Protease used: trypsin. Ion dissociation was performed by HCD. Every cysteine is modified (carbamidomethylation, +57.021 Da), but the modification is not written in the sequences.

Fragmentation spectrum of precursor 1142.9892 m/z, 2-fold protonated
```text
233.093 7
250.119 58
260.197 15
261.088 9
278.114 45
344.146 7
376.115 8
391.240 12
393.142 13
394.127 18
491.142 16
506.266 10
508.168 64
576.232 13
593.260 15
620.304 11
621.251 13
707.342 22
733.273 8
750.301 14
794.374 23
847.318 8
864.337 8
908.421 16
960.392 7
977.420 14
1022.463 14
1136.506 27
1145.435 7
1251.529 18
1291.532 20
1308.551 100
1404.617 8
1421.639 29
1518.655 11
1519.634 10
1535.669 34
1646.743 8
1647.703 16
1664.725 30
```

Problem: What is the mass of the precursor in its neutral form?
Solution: Result 2283.964 Da; calc: (m/z − 1.00728) × 2.

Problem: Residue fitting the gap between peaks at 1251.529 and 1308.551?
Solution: The interval measures 57.022 and matches glycine (G), residue mass 57.021.

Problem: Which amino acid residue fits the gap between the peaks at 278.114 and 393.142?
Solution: Gap: 115.028 | Match: aspartate (D) | Residue mass: 115.027

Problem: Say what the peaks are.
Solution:
260.197 y2
391.240 y3
506.266 y4
620.304 y5
707.342 y6
794.374 y7
908.421 y8
1022.463 y9
1136.506 y10
1251.529 y11
1308.551 y12
1421.639 y13
1535.669 y14
1664.725 y15
278.114 b2
393.142 b3
508.168 b4
621.251 b5
750.301 b6
864.337 b7
977.420 b8
1291.532 y12-NH3
1404.617 y13-NH3
1518.655 y14-NH3
1647.703 y15-NH3
261.088 b2-NH3
376.115 b3-NH3
491.142 b4-NH3
733.273 b6-NH3
847.318 b7-NH3
960.392 b8-NH3
250.119 a2
593.260 a5
344.146 internal-DDI
394.127 internal-YDD

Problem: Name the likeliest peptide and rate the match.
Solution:
1. NYDDIENLGDNNNSSNDMLK	99%